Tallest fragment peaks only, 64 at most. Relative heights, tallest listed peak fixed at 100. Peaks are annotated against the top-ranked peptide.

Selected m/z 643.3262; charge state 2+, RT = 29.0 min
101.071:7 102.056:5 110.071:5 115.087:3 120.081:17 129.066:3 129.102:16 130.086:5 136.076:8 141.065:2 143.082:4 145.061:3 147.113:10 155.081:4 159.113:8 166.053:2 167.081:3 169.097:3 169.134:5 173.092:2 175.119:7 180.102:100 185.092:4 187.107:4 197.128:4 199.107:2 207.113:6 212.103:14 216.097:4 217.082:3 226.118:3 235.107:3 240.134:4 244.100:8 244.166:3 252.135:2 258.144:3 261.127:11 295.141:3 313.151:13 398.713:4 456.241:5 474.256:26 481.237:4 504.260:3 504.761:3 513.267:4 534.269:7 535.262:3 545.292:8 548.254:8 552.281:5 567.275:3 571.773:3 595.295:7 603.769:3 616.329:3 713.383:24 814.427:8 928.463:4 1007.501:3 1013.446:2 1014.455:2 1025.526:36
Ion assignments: 1025.53 = y10, 474.26 = y4, 713.38 = y7, 129.10 = y1-H2O, 313.15 = internal PNT, 261.13 = b2, 147.11 = y1, 545.29 = y5, 814.43 = y8, 456.24 = y4-H2O, 552.28 = internal PNTPAA, 102.06 = imm(E), 130.09 = y1-NH3, 481.24 = internal PNTPA, 240.13 = internal PAA, 513.27 = y10(2+), 398.71 = y8-H2O(2+), 197.13 = b2-CH4SO, 258.14 = y2-H2O, 504.76 = y10-H2O(2+) isotope, 504.26 = y10-H2O(2+), 295.14 = internal PNT-H2O, 616.33 = y6, 567.28 = internal PAAPTE
Putative peptide: IM[Oxidation]PNTPAAPTEK
Confidence in the match: 99%
Mods: oxidation on M2; Formula: C55H92N14O19S; Calculated mass: 1284.6384 Da; Explained intensity: 43%; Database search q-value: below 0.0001; Protein match: Centrosome-associated zinc finger protein Cp190 (Cp190, Q24478); Position in protein: 363-374; Species: Drosophila melanogaster

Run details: The sample derives from Drosophila melanogaster. Peptides were generated by digestion with trypsin. MS instrument: Q Exactive | fragmentation: HCD.